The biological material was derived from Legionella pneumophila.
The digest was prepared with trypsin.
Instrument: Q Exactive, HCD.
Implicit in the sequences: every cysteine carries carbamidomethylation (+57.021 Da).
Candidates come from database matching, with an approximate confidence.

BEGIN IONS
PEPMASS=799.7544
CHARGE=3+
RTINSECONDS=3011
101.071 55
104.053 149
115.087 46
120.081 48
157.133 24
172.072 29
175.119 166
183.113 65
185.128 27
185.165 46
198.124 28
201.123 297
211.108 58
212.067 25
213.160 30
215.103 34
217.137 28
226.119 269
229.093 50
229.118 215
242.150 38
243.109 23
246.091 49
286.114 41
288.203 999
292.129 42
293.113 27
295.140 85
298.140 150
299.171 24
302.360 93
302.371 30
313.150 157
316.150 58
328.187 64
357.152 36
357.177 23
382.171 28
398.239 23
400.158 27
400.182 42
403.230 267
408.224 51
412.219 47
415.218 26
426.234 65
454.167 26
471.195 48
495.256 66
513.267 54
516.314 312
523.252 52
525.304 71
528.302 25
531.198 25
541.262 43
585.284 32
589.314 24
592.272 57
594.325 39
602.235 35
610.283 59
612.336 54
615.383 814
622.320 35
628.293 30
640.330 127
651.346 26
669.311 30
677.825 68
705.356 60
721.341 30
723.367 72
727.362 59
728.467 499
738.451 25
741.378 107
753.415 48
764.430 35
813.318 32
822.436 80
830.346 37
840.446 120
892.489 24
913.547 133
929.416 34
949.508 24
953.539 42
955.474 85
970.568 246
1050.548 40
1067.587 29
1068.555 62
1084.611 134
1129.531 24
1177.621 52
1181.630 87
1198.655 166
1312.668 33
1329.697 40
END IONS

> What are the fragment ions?
288.203 = y2+ | 615.383 = y5+ | 728.467 = y6+ | 516.314 = y4+ | 201.123 = a2+ | 226.119 = internal-PQ | 403.230 = y3+ | 970.568 = y9+ | 229.118 = b2+ | 1198.655 = y11+ | 175.119 = y1+ | 313.150 = internal-SPQ | 298.140 = b3-H2O+ | 104.053 = immonium M | 1084.611 = y10+ | 913.547 = y8+ | 640.330 = internal-PQSLVD | 840.446 = b8+ | 741.378 = b7+ | 1181.630 = y11-NH3+ | 955.474 = b9+ | 295.140 = internal-SPQ-H2O | 822.436 = b8-H2O+ | 723.367 = b7-H2O+ | 525.304 = internal-PQSLV | 426.234 = internal-PQSL | 328.187 = internal-LVD | 1068.555 = b10+ | 610.283 = b6-H2O+ | 211.108 = b2-H2O+ | 316.150 = b3+ | 101.071 = immonium Q | 513.267 = a5+ | 523.252 = b5-H2O+ | 229.093 = internal-NN | 246.091 = internal-MN | 412.219 = internal-VSPQ | 185.165 = internal-LV-CO | 541.262 = b5+ | 953.539 = y9-NH3+ | 400.182 = internal-SPQS | 286.114 = internal-NNG | 1329.697 = y12+ | 1050.548 = b10-H2O+ | 357.152 = internal-NGNA | 215.103 = internal-VD | 1312.668 = y12-NH3+ | 628.293 = b6+ | 213.160 = internal-LV | 1067.587 = y10-NH3+ | 172.072 = internal-NG | 198.124 = internal-PQ-CO | 185.128 = internal-AI | 400.158 = internal-NNGN | 415.218 = internal-SLVD | 157.133 = internal-AI-CO | 299.171 = internal-NAI | 243.109 = internal-GNA | 398.239 = internal-NAIV

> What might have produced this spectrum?
EVSPQSLVDLMNNGNAIVIDIR
Assignment confidence: 99%

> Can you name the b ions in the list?
b2, b3, b5, b6, b7, b8, b9 and b10.